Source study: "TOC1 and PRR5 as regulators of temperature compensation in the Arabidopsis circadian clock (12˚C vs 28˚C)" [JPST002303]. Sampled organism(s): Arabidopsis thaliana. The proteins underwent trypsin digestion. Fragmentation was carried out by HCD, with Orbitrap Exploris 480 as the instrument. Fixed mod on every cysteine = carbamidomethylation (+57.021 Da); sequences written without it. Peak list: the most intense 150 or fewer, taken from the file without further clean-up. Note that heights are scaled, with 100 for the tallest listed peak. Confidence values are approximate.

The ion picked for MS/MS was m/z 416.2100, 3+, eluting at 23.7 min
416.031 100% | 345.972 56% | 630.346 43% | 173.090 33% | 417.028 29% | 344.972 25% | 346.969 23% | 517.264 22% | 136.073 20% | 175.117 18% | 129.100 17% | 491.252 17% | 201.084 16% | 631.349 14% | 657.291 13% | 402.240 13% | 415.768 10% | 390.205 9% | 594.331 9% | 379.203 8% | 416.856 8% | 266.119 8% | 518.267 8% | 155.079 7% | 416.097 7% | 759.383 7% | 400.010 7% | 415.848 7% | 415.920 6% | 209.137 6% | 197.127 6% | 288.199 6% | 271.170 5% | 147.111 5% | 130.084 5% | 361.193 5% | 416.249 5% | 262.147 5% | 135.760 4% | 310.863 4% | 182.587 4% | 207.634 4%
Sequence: HQIYDVTQSR, 0.99
PTMs: none
Chemical formula: C53H83N17O18
Theoretical neutral mass: 1245.6102 Da
Mass error: -1.6 ppm
Matched intensity: 16%
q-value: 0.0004
Order taken from the database: H1-Q2, Y4-D5
Annotated peaks:
136.073: Y immonium
175.117: y1
262.147: y2
266.119: b2
361.193: b3-H2O
379.203: b3
390.205: y3
491.252: y4
657.291: b5